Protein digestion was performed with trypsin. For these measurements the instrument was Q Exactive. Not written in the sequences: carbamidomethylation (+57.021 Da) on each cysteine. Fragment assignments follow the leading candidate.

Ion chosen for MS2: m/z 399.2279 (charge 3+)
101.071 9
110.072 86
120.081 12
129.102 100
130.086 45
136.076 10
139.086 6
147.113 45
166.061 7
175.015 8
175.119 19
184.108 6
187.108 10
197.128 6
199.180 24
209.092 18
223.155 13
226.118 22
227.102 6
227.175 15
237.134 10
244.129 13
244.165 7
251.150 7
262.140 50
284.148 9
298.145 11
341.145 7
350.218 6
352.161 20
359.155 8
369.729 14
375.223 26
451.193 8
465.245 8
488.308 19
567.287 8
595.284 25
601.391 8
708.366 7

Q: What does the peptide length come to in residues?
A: It contains 10 residues.

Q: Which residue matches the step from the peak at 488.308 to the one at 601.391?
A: A difference of 113.083 is observed; it matches leucine or isoleucine (L/I), residue mass 113.084.

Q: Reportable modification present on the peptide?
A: Negative.

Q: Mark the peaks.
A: 147.113 -> y1+; 262.140 -> y2+; 375.223 -> y3+; 488.308 -> y4+; 601.391 -> y5+; 369.729 -> y6++; 244.129 -> b2+; 359.155 -> b3+; 595.284 -> b5+; 298.145 -> b5++; 708.366 -> b6+; 129.102 -> y1-H2O+; 130.086 -> y1-NH3+; 226.118 -> b2-H2O+; 227.102 -> b2-NH3+; 341.145 -> b3-H2O+; 567.287 -> a5+; 199.180 -> int. II-CO; 223.155 -> int. HI-CO; 227.175 -> int. II; 237.134 -> int. VH; 251.150 -> int. HI; 350.218 -> int. VHI; 352.161 -> int. DVH; 465.245 -> int. DVHI; 110.072 -> imm(H)

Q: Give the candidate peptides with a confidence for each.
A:
  DKDVHIILDK - secure, 99%

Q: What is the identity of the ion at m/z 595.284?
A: The ion at m/z 595.284 is b5+, corresponding to the first 5 residues (DKDVH), charge 1+.

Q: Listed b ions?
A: b2, b3, b5 and b6.

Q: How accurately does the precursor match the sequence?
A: The mass error is +0.9 ppm, as the calculated m/z is 399.2276.